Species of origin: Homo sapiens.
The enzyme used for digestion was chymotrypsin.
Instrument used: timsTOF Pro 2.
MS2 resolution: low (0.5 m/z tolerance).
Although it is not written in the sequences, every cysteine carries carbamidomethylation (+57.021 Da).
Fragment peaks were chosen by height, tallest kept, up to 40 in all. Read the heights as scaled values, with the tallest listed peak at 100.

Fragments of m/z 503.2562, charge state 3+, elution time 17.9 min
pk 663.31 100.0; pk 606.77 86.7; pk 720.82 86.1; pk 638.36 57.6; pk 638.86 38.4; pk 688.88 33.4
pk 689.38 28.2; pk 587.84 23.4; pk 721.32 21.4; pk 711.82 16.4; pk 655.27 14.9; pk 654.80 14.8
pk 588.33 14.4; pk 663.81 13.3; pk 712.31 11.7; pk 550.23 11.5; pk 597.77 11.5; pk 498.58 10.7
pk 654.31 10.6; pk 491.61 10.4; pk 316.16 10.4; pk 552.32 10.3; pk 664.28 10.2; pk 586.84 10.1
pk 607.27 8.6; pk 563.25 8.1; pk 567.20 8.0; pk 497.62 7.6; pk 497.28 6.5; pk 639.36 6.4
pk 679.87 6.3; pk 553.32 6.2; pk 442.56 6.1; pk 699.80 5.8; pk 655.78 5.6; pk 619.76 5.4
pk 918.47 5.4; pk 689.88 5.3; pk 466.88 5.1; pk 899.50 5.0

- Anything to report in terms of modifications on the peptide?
  Modifications to report: none.

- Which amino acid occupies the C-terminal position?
  Tryptophan [W].

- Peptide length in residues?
  The peptide is 13 residues long.

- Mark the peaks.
  918.47 -> y7, 552.32 -> y9++ +GK, 638.36 -> y11++ +TA, 688.88 -> y12++ +T, 679.87 -> y12-H2O++, 316.16 -> b3-H2O or y2-H2O, 587.84 -> y10++ or b11++, 497.28 -> parent-H2O+++

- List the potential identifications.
  MTTAGKTNQKLEW (firm)

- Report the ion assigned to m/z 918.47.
  m/z 918.47 corresponds to y7, i.e. the last 7 residues (TNQKLEW), charge 1+.

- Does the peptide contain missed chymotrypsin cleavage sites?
  The enzyme failed to cut after L11, giving a count of 1.

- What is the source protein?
  Recoverin (RCVRN, P35243), residues 92 to 104.

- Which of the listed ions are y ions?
  y7, y9, y11 and y12.